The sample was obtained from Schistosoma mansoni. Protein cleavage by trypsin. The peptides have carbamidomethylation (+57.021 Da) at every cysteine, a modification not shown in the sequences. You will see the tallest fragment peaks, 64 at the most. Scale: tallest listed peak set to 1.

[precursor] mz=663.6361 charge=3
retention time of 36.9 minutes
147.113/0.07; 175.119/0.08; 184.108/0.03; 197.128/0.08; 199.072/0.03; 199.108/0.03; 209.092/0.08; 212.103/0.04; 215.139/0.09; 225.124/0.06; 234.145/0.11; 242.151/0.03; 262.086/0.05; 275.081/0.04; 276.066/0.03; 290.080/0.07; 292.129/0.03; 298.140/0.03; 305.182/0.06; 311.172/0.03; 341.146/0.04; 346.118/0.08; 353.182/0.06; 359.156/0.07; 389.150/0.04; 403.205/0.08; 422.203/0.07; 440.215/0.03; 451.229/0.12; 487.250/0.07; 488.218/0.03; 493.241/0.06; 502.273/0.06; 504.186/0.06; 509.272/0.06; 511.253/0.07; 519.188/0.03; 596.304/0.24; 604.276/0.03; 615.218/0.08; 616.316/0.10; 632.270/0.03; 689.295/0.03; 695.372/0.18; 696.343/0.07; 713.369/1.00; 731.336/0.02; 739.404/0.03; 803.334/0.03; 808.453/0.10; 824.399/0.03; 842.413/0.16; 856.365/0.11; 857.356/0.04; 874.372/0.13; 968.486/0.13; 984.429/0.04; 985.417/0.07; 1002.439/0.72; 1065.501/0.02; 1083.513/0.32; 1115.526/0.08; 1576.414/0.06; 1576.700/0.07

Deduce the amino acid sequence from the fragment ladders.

Precursor (3+) at m/z 663.6361: neutral mass 1987.886 Da.

For the y series, read from the C-terminus and start from water plus a proton (19.018):
y1 175.119: +156.101 = R
y3 403.205: +228.086 = a gap that may be M + P, or N + N (this step gives no order)
y4 502.273: +99.068 = V
y5 616.316: +114.043 = N
y6 713.369: +97.053 = P
y7 842.413: +129.044 = E
y8 1002.439: +160.026 = C(+57.02)
y9 1115.526: +113.087 = L/I
From: last y ion; to: whole peptide (MH+); difference: 873.37 = a gap of unknown composition

The b series is read from the N-terminus and starts from a proton (1.007):
b? 689.295: +688.288 = a gap of unknown composition
b? 803.334: +114.039 = N
b? 874.372: +71.038 = A

Partial sequence: <gap 688.288>NALCEPNV<gap 228.086>R. L stands for leucine or isoleucine, which have the same mass.

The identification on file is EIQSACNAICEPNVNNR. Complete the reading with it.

688.288 Da is EIQSAC(cam), whose residues add up to 688.285.
228.086 Da is NN, whose residues add up to 228.086.
The whole peptide comes to 1987.884 Da, against 1987.886 measured.

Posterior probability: 99%
What each peak is: 175.12 -> y1+, 403.21 -> y3+, 502.27 -> y4+, 616.32 -> y5+, 713.37 -> y6+, 842.41 -> y7+, 1002.44 -> y8+, 1115.53 -> y9+, 689.30 -> b6+, 803.33 -> b7+, 874.37 -> b8+, 696.34 -> y6-NH3+, 824.40 -> y7-H2O+, 984.43 -> y8-H2O+, 985.42 -> y8-NH3+, 225.12 -> b2-H2O+, 353.18 -> b3-H2O+, 440.22 -> b4-H2O+, 511.25 -> b5-H2O+, 856.37 -> b8-H2O+, 215.14 -> a2+, 184.11 -> internal-PN-CO, 212.10 -> internal-PN, 242.15 -> internal-IQ, 262.09 -> internal-CE-CO, 275.08 -> internal-CN, 290.08 -> internal-CE, 311.17 -> internal-PNV, 341.15 -> internal-EPN, 346.12 -> internal-ACN